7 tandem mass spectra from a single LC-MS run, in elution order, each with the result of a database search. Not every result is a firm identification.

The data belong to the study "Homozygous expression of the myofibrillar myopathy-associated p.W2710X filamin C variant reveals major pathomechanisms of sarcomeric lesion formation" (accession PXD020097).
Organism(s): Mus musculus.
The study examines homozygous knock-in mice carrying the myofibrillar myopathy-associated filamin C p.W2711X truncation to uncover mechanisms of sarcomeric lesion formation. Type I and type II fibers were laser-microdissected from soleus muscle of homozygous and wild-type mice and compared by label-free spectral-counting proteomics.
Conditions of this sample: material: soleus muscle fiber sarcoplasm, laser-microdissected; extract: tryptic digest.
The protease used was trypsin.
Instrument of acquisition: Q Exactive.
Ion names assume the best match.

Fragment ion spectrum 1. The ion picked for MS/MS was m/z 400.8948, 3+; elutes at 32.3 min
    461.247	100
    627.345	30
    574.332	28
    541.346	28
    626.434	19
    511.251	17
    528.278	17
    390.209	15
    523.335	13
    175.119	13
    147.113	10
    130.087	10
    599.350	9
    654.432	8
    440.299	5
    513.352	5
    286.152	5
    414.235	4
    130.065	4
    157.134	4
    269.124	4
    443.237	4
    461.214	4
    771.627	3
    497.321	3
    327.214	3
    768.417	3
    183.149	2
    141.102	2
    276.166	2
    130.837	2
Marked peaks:
- 461.247: y4
- 627.345: b6
- 574.332: y5
- 511.251: b5-NH3
- 528.278: b5
- 390.209: y3
- 175.119: y1
- 599.350: a6
- 286.152: y2-NH3
- 414.235: b4
- 443.237: y4-H2O
Proposed peptide: KN(+0.98)GINVIASQR
Reliability: 0.95

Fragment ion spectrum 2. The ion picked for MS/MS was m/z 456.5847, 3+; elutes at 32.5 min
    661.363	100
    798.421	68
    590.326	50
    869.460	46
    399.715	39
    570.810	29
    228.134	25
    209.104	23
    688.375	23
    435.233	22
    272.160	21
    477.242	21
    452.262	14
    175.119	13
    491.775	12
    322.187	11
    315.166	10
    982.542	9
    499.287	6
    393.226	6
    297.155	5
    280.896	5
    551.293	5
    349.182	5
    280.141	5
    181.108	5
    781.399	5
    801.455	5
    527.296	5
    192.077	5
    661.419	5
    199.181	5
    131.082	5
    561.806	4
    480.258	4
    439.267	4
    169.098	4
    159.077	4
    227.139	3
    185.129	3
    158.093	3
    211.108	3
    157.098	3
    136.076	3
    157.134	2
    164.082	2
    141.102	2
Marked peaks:
- 661.363: y6
- 798.421: y7
- 590.326: y5
- 869.460: y8
- 399.715: y7^2+
- 570.810: y11^2+
- 228.134: b2
- 209.104: int AH
- 435.233: y8^2+
- 272.160: int SAL
- 477.242: y4
- 175.119: y1
- 491.775: y9^2+
- 322.187: int LAH
- 315.166: b3
- 982.542: y9
- 499.287: b5
- 393.226: int ALAH
- 297.155: b3-H2O
- 349.182: y3
- 280.141: int AHA
- 181.108: int AH-CO
- 781.399: y7-NH3
- 527.296: y10^2+
- 131.082: int SA-CO
- 561.806: y11-H2O^2+
- 159.077: int SA
- 185.129: int AL
- 158.093: y1-NH3
- 211.108: b2-NH3
- 157.134: int AL-CO
Proposed peptide: AK(+27.99)SALAHALQSSR
Reliability: 0.80
Other possibilities: (+27.99)-AKSALAHALQSSR [0.05]

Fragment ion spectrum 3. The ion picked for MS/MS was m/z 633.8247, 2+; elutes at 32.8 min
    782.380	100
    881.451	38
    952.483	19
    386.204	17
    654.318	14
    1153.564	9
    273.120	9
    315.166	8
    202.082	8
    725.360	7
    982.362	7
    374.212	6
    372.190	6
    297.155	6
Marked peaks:
- 782.380: y8
- 881.451: y9
- 952.483: y10
- 386.204: b4
- 654.318: y6
- 1153.564: y12
- 273.120: int SNA
- 315.166: b3
- 202.082: int SN
- 725.360: y7
- 372.190: int SNAV
- 297.155: b3-H2O
Proposed peptide: ISNAVGAAYSSAR
Reliability: 0.99

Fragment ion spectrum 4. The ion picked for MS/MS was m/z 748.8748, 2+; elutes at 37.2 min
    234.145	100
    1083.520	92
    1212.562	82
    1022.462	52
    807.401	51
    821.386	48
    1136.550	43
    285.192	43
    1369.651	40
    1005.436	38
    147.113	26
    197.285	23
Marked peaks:
- 234.145: y2
- 1083.520: y9
- 1212.562: y10
- 1022.462: b8
- 807.401: y7
- 821.386: b6
- 285.192: b2
- 1005.436: b8-NH3
- 147.113: y1
Proposed peptide: K(+27.99)KEFEMSNLQSK
Reliability: 0.35
Other possibilities: KK(+27.99)EFEMSNLQSK [0.30]; (+27.99)-KKEFEMSNLQSK [0.25]

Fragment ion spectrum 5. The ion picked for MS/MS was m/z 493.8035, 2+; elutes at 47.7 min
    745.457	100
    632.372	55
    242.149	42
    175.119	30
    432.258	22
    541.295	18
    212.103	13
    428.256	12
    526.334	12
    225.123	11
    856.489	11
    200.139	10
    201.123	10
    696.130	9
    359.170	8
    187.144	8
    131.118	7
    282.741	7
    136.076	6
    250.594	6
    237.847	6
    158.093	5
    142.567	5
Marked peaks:
- 745.457: y6
- 632.372: y5
- 242.149: b2
- 175.119: y1
- 432.258: y3
- 428.256: y7-H2O^2+
- 225.123: b2-NH3
- 856.489: y7-NH3
- 201.123: int IS
- 158.093: y1-NH3
Proposed peptide: IQISITK(+27.99)R
Reliability: 0.80
Other possibilities: IQISIT(+27.99)KR [0.05]

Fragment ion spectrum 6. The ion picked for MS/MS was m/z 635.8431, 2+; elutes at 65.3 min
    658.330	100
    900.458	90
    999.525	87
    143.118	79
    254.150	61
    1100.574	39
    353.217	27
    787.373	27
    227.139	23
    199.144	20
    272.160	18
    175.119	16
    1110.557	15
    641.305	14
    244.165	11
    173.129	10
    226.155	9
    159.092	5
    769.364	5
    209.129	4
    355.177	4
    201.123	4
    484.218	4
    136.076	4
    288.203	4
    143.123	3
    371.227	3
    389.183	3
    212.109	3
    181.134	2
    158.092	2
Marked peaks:
- 900.458: y7
- 999.525: b9
- 254.150: b3-H2O
- 353.217: b4-H2O
- 272.160: b3
- 175.119: y1
- 244.165: a3
- 173.129: a2
- 201.123: b2
- 371.227: b4
- 158.092: y1-NH3
Proposed peptide: SLAVEQKDQPR
Reliability: 0.95

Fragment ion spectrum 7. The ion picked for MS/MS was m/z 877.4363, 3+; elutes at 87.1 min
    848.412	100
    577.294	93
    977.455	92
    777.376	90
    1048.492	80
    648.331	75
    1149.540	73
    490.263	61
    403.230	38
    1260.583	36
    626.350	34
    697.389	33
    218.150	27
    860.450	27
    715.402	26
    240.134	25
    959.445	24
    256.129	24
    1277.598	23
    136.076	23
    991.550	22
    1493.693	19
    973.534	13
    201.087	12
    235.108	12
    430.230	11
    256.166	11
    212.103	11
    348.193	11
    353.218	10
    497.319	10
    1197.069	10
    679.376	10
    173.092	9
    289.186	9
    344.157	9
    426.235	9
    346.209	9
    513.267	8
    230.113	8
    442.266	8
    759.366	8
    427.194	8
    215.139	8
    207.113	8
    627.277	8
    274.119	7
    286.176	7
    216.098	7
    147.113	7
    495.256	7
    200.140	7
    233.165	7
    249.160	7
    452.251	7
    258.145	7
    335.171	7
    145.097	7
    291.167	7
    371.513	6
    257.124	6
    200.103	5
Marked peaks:
- 848.412: y10
- 577.294: y7
- 977.455: y11
- 777.376: y9
- 1048.492: y12
- 648.331: y8
- 1149.540: y13
- 490.263: y6
- 403.230: y5
- 1260.583: y14-NH3
- 626.350: b6-H2O
- 697.389: b7-H2O
- 218.150: y2
- 860.450: b8-H2O
- 715.402: b7
- 240.134: int K(+27.99)T-H2O
- 959.445: y11-H2O
- 256.129: b3-H2O
- 1277.598: y14
- 136.076: immonium Y
- 991.550: b9
- 973.534: b9-H2O
- 201.087: int AE
- 235.108: int AY
- 430.230: b4
- 256.166: int VK(+27.99)
- 212.103: int QT-H2O
- 348.193: int LAY
- 173.092: int TA
- 289.186: y3
- 344.157: int SGAQ
- 346.209: y4
- 513.267: b5-H2O
- 230.113: int QT
- 442.266: int K(+27.99)TLA
- 759.366: y9-H2O
- 215.139: int TL
- 207.113: int AY-CO
- 286.176: int TLA
- 216.098: int SGA
- 147.113: y1
- 200.140: y2-H2O
- 258.145: int K(+27.99)T
- 145.097: y3^2+
- 257.124: int GAQ
- 200.103: int AQ
Proposed peptide: SSVK(+27.99)TLAYLFSGAQTAEAEASSGGAAK
Reliability: 0.90